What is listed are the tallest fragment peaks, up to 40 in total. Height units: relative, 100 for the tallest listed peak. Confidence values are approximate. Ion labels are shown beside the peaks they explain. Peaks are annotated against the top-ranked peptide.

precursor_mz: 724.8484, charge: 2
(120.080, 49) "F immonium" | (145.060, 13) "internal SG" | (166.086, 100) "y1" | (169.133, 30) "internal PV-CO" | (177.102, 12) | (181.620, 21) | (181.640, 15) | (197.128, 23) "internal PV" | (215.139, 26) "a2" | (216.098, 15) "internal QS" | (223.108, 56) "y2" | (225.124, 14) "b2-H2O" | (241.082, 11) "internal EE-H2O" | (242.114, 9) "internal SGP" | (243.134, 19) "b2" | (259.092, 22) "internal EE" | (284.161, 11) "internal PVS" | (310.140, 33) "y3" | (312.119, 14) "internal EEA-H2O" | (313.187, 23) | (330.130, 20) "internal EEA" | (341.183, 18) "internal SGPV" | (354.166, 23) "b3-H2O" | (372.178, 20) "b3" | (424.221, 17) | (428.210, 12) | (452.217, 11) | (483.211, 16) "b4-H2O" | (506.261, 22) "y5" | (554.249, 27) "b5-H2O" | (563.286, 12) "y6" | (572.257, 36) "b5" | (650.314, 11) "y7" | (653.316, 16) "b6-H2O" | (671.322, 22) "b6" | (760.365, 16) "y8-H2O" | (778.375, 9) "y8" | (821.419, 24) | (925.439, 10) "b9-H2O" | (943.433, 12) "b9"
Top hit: ELEEAVQSGPVSGF (high, 99%)
PTMs: none
Calculated monoisotopic mass: 1447.6831 Da
Precursor neutral mass: 1447.682 Da
Specificity: one end was not made by the enzyme

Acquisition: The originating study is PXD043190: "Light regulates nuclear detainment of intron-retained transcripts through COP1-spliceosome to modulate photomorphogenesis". Organism(s): Arabidopsis thaliana. Sample conditions: genotype: DCS1 overexpression (YFP tag); treatment: immunoprecipitation bait DCS1 (YFP tag). enzyme=trypsin. Fragment spectra were generated by HCD and measured on Orbitrap Fusion.